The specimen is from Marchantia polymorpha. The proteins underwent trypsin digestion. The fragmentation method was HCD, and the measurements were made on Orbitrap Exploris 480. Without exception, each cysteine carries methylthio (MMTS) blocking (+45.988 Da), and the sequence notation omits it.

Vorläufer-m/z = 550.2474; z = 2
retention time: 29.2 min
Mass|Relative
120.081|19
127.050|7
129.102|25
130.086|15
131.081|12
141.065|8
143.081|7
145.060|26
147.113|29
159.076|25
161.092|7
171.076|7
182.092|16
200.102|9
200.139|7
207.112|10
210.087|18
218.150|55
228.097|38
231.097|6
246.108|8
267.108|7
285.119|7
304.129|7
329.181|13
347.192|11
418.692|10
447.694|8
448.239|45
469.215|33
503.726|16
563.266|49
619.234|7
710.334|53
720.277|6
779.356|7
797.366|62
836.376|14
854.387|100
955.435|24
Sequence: GSTGSFDTEAK (confident)
Molecular formula: C45H70N12O20; Mass error: -2.4 ppm; Matched intensity: 85%; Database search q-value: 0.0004; Observed mass: 1098.480 Da
Peaks accounted for: imm(F) (120.081), b2-H2O (127.050), y1-H2O (129.102), y1-NH3 (130.086), internal TG-CO (131.081), internal TG-H2O (141.065), b2 (145.060), y1 (147.113), internal TG (159.076), y2-H2O (200.139), y2 (218.150), b3-H2O (228.097), internal TE (231.097), b3 (246.108), b4-H2O (285.119), y3-H2O (329.181), y3 (347.192), y8-H2O^2+ (418.692), y4 (448.239), y9-H2O^2+ (469.215), y5 (563.266), y6 (710.334), y7-H2O (779.356), y7 (797.366), y8-H2O (836.376), y8 (854.387), y9 (955.435)